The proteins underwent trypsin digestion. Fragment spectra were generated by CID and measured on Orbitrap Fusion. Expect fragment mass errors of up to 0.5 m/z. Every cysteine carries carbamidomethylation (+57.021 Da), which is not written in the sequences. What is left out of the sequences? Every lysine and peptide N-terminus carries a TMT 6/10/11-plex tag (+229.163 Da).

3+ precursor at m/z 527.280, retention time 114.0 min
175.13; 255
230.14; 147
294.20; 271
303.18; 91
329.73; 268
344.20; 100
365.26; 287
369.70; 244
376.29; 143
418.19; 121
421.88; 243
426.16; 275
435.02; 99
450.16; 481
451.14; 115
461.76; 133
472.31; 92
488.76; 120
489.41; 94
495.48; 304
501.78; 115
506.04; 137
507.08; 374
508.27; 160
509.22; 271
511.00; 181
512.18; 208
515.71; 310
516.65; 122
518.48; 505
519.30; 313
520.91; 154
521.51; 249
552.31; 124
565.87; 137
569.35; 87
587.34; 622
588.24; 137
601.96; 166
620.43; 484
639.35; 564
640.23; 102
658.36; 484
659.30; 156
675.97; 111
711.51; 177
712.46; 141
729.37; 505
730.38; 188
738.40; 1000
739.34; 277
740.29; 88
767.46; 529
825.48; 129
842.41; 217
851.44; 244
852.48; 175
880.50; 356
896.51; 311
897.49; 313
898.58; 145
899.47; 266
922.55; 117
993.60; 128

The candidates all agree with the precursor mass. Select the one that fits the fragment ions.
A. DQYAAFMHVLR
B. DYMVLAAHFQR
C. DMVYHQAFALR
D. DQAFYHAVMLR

Which one? B, DYMVLAAHFQR.

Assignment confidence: 99%
Peak labels: 738.40 is b4; 587.34 is y4; 639.35 is b3 or b9^2; 729.37 is y6; 658.36 is y5; 450.16 is y3; 365.26 is y6^2; 739.34 is b4 iso1; 426.16 is b5^2; 294.20 is y4^2; 329.73 is y5^2; 175.13 is y1; 521.51 is parent-H2O^3; 851.44 is b5; 421.88 is y7^2; 842.41 is y7; 730.38 is y6 iso1; 659.30 is y5 iso1; 565.87 is b8^2; 588.24 is y4 iso1; 461.76 is b6^2; 825.48 is y7-NH3; 993.60 is b7; 922.55 is b6; 451.14 is y3 iso1; 303.18 is y2; 569.35 is y4-H2O